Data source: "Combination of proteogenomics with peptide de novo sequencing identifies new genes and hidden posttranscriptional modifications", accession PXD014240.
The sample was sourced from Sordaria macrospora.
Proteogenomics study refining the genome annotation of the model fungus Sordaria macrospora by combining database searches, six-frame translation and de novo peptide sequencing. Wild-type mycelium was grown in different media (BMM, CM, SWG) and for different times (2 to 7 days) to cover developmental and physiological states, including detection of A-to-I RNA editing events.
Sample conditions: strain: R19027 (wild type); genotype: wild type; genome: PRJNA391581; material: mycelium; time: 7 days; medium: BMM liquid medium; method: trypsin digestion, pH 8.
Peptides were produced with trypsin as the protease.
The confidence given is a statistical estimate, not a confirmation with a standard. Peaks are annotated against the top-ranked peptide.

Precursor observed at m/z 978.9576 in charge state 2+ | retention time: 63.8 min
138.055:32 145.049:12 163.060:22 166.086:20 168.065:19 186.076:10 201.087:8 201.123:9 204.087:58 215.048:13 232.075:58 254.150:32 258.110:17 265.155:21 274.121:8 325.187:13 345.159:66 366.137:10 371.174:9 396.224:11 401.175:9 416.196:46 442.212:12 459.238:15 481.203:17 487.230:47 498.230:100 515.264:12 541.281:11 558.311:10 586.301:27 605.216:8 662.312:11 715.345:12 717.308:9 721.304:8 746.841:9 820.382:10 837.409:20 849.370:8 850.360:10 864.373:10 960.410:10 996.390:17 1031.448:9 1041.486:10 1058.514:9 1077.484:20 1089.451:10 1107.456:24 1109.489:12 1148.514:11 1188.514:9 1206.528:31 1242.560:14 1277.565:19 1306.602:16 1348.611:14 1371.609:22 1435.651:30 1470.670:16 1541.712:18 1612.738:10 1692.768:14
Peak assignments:
166.09,y1+
232.08,b2+
258.11,internal-EGA
265.16,y2+
345.16,b3+
416.20,b4+
459.24,a5+
487.23,b5+
586.30,b6+
715.35,b7+
746.84,b14++
1031.45,b10+
1041.49,y9+
1242.56,y11+
1306.60,b12+
1371.61,y12+
1435.65,b13+
1470.67,y13+
1541.71,y14+
1612.74,y15+
1692.77,b16+
Best match: AC[Carbamidomethyl]LAAVENSDKFEGAEVF
P(correct): 0.99
Not ruled out: n/a
Modified residues: carbamidomethylation on C2
Chemical formula: C85H129N21O30S
Calculated mass: 1955.8935 Da
Backbone bonds with an ion: 13 of 17
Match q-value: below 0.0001
Taxon: Sordaria macrospora
Precursor neutral mass: 1955.901 Da
Order taken from the database: A1-C2, N8-S9, K11-F12, A15-E16